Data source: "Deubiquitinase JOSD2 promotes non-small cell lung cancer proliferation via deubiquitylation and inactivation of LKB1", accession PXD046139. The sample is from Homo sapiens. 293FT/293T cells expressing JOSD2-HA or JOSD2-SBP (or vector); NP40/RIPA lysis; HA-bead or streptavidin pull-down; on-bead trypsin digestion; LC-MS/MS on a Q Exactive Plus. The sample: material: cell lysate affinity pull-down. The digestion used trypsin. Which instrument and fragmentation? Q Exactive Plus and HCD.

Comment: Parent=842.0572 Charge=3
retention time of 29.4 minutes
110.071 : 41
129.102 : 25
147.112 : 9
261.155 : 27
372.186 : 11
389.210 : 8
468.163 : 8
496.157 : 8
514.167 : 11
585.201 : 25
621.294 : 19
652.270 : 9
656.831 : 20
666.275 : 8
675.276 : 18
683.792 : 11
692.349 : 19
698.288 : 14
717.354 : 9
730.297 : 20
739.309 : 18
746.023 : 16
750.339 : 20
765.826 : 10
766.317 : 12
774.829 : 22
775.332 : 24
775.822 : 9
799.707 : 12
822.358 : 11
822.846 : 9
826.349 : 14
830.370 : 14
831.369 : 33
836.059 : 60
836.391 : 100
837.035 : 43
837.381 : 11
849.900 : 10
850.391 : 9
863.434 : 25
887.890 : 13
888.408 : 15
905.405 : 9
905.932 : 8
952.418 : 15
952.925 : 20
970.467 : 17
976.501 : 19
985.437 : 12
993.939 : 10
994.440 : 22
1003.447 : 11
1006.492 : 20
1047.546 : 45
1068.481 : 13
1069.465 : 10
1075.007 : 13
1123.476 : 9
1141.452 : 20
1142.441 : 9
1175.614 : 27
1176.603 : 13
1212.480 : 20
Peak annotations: parent-NH3+++ at 836.391; parent-H2O+++ at 836.059; y9+ at 1047.546; imm H at 110.071; b15++ at 831.369; y10+ at 1175.614; y2+ at 261.155; y1-H2O+ at 129.102; y7+ at 863.434; b5+ at 585.201; b14++ M+1 at 775.332; b14++ at 774.829; b18-NH3++ at 994.440; b17++ M+1 at 952.925; y6+ at 750.339; b11+ at 1212.480; y11++ at 656.831; b13-H2O++ at 730.297; b10+ at 1141.452; y5+ at 621.294; y8+ at 976.501; y12++ at 692.349; b12++ at 675.276; b13++ at 739.309; y17++ at 970.467; b17++ at 952.418; b6+ at 698.288; b7+ at 826.349; b16++ at 887.890; b19++ at 1068.481; b14-NH3++ at 766.317; b4+ at 514.167; y3-NH3+ at 372.186; b15-H2O++ at 822.358; b18-H2O++ at 993.939; y15++ at 849.900; b14-H2O++ at 765.826; b20-H2O++ at 1123.476; y1+ at 147.112; b15-NH3++ at 822.846; y16-NH3++ at 905.405; b12-H2O++ at 666.275; y3+ at 389.210; b4-H2O+ at 496.157
First choice: EC[Carbamidomethyl]SHALQAEDAHQALLETMQNK
Match probability: 0.99
PTMs: carbamidomethylation on C2 | Elemental formula: C103H166N32O38S2 | Theoretical neutral mass: 2523.1482 Da | Mass error: +0.6 ppm | Intensity explained: 78% | Bonds covered: 15 of 21 | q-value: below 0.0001 | Protein: Threonine aspartase 1 (TASP1, Q9H6P5) | Residues: 305-326 | Protein's organism: Homo sapiens | Order taken from the database: E1-H4, A8-D10, T18-M19